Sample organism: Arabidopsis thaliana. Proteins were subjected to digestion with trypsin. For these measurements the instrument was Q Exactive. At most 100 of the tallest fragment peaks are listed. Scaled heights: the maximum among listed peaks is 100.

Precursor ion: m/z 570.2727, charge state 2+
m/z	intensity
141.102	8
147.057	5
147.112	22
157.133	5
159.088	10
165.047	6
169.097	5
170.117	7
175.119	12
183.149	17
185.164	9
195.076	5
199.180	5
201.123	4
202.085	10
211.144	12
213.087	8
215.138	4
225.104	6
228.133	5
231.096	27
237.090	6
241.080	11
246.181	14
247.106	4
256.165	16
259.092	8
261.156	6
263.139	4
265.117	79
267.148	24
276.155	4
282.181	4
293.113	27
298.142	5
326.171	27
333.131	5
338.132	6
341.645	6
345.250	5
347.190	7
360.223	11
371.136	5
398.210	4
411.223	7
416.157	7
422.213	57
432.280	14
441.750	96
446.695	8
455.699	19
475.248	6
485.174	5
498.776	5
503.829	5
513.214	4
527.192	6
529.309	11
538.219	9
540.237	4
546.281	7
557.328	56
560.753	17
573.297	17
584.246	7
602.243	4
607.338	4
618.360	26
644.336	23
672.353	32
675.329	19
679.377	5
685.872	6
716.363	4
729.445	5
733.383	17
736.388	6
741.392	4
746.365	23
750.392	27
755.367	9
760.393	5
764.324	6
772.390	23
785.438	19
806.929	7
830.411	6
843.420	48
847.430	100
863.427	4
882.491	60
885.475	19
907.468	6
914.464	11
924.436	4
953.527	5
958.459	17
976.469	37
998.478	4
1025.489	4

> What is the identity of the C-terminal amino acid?
That is lysine (K).

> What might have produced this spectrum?
YENDWSVVK - 0.99

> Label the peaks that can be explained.
147.112 (y1); 246.181 (y2); 345.250 (y3); 432.280 (y4); 618.360 (y5); 733.383 (y6); 847.430 (y7); 976.469 (y8); 293.113 (b2); 716.363 (y6-NH3); 958.459 (y8-H2O); 265.117 (a2); 416.157 (internal NDW)

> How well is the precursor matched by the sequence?
Theory gives m/z 570.2720; the error is then +1.2 ppm.

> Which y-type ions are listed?
y1, y2, y3, y4, y5, y6, y7 and y8.